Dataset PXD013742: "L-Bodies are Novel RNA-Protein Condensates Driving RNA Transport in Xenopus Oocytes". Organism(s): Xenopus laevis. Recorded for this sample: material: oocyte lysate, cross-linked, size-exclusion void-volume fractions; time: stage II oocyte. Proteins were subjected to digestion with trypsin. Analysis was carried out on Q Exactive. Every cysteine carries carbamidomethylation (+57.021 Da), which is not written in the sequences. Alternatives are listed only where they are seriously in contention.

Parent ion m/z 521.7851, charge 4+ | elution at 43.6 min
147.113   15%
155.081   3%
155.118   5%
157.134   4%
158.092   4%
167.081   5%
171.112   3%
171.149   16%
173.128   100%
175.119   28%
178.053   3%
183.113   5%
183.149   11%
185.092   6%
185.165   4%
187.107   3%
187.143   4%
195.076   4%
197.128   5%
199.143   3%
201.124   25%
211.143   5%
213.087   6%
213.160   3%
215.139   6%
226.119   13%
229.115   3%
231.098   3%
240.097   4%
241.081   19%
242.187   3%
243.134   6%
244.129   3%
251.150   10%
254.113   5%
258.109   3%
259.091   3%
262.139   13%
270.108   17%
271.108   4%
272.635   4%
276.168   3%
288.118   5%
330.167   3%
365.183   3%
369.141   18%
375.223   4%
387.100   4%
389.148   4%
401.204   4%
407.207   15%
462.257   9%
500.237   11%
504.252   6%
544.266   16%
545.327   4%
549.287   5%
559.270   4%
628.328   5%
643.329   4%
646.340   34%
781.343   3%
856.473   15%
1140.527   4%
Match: SIEEQLGTEIKPIPSSIDK
Confidence: high
PTMs: none
Formula: C91H154N22O33
Monoisotopic mass: 2083.1049 Da
Share of listed intensity explained: 63%
Bonds covered: 9 of 18
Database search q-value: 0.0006
Measured neutral mass: 2083.111 Da
Order not fixed by the main ion series: S1-I2, E4-K11, P12-I13
Interpreted peaks: y1+ 147.11, y2+ 262.14, y3+ 375.22, y4+ 462.26, y5+ 549.29, y6+ 646.34, y8+ 856.47, b2+ 201.12, b3+ 330.17, y2-H2O+ 244.13, y6-H2O+ 628.33, b2-H2O+ 183.11, a2+ 173.13, PS-H2O internal 167.08, LG internal 171.11, PI-CO internal 183.15, PS internal 185.09, PI internal 211.14, TE-H2O internal 213.09, IE-CO internal 215.14, TE internal 231.10, EQ-H2O internal 240.10, EE-H2O internal 241.08, IK internal 242.19, IE internal 243.13, EQ internal 258.11, EE internal 259.09, GTE-H2O internal 270.11, GTE internal 288.12, LGTE internal 401.20, IEEQ internal 500.24